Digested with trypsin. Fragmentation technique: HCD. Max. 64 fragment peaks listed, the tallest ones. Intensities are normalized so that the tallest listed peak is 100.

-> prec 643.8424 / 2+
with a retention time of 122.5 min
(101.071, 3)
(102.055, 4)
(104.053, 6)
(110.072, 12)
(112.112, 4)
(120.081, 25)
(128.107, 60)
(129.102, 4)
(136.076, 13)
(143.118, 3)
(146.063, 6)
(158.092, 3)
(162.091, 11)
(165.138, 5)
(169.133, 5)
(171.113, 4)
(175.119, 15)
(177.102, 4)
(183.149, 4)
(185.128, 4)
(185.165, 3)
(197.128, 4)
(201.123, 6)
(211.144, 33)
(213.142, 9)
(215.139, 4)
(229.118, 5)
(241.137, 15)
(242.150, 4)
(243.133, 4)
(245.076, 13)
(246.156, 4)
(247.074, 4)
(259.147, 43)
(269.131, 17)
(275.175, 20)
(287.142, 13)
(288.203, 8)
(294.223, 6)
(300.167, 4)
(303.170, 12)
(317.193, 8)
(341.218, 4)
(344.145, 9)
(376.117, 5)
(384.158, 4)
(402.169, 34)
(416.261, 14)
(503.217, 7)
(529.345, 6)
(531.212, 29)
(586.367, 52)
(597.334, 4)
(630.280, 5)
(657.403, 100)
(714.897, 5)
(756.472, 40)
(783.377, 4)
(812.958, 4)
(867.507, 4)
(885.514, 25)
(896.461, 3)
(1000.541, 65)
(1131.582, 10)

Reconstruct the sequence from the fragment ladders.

For the precursor at m/z 643.8424 in charge state 2+, the neutral mass is 1285.670 Da.

y series | from C-terminus | start H2O + H+ (19.018):
y1 175.119: +156.101 = R
y2 246.156: +71.037 = A
y3 317.193: +71.037 = A
y4 416.261: +99.068 = V
y5 529.345: +113.084 = L/I
y6 586.367: +57.022 = G
y7 657.403: +71.036 = A
y8 756.472: +99.069 = V
y9 885.514: +129.042 = E
y10 1000.541: +115.027 = D
y11 1131.582: +131.041 = M
Step from the final y ion to the whole peptide (MH+): 155.10 = L/I with the terminal +42.01

b-ion ladder, read starting at the N-terminus, from a single proton (1.007):
b 287.142: +286.135 = an unresolved gap
b 402.169: +115.027 = D
b 531.212: +129.043 = E
b 630.280: +99.068 = V

The matched peptide reads [+42.0106]-LMDEVAGIVAAR and has a calculated mass of 1285.670 Da. The masses do not tell L from I, so that choice is not read from the ladders.

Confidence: near certain
Fragment assignments: 102.06 -> E immonium, 104.05 -> M immonium, 128.11 -> a1, 143.12 -> int VA-CO, 158.09 -> y1-NH3, 171.11 -> int VA, 175.12 -> y1, 201.12 -> int EV-CO, 229.12 -> int EV, 242.15 -> int AGI, 245.08 -> int DE, 246.16 -> y2, 247.07 -> int MD, 259.15 -> a2, 269.13 -> b2-H2O, 287.14 -> b2, 300.17 -> y3-NH3, 317.19 -> y3, 341.22 -> int VAGI, 344.15 -> int DEV, 376.12 -> int MDE, 384.16 -> b3-H2O, 402.17 -> b3, 416.26 -> y4, 503.22 -> a4, 529.35 -> y5, 531.21 -> b4, 586.37 -> y6, 630.28 -> b5, 657.40 -> y7, 756.47 -> y8, 867.51 -> y9-H2O, 885.51 -> y9, 1000.54 -> y10, 1131.58 -> y11